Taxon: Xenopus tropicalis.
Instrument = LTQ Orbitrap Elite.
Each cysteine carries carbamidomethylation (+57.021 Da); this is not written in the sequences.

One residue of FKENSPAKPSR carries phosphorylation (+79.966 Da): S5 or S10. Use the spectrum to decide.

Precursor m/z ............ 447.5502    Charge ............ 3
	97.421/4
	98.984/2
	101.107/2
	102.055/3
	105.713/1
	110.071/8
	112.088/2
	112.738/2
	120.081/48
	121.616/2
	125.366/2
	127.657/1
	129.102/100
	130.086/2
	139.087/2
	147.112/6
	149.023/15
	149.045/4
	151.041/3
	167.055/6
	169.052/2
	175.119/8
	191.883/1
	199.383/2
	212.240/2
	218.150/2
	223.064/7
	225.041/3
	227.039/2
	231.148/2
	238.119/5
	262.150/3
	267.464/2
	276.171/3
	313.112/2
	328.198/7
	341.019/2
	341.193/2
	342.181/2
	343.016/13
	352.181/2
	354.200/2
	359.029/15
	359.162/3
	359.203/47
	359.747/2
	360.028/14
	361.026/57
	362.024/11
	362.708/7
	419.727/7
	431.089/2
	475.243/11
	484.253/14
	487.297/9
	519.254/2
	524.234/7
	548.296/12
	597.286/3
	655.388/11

Looking at y3 at 359.203, y4 at 487.297 and y6 at 655.388, the match is with S5, not with S10. The modification is on S5: FKENS(ph)PAKPSR.

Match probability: 0.99
Peak identities: {"175.119": "y1 +R", "262.150": "y2 +S", "359.203": "y3 +P", "487.297": "y4 +K", "655.388": "y6 +PA", "328.198": "y6²⁺", "597.286": "y10²⁺", "276.171": "b2 +FK", "519.254": "b4 +EN", "341.193": "y3-H2O", "342.181": "y3-NH3", "362.708": "y7-H3PO4²⁺", "419.727": "y8-H3PO4²⁺", "484.253": "y9-H3PO4²⁺", "524.234": "y9-H2O²⁺", "548.296": "y10-H3PO4²⁺", "101.107": "K immonium", "102.055": "E immonium", "112.088": "R-NH3 immonium", "120.081": "F immonium"}